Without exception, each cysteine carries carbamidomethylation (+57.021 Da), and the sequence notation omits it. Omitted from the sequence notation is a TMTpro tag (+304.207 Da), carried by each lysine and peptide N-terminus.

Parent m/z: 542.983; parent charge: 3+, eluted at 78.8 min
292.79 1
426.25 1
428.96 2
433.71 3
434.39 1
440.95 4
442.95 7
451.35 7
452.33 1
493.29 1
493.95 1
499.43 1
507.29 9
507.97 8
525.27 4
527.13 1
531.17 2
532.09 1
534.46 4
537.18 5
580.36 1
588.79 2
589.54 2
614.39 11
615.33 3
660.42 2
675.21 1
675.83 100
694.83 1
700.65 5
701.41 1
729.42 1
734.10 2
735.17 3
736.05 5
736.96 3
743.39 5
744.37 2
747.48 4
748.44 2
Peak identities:
451.35,y1
614.39,y2
743.39,y3
440.95,y4²⁺
747.48,b4
442.95,b5²⁺
507.29,b6²⁺
588.79,b7²⁺
452.33,y1 iso1
615.33,y2 iso1
744.37,y3 iso1
748.44,b4 iso1
Peptide: LELSHEYK - very strong
Cleavages seen: 4 of 7
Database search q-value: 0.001
Protein's organism: Homo sapiens

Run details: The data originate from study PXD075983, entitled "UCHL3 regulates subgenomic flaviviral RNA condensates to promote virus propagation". Organism(s): Homo sapiens. Sample conditions: strain: HEK293; material: streptavidin pulldown of cell lysate; extract: biotinylated proteins (BASU proximity labelling, streptavidin enrichment); mixed conditions: ZIKV sfRNA-BoxB or control RNA motif, Zika virus or mock infection. Digest: trypsin. Peptides were fragmented with CID and the spectra were recorded on Q Exactive HF. The fragment scans are low resolution (about ±0.5 m/z).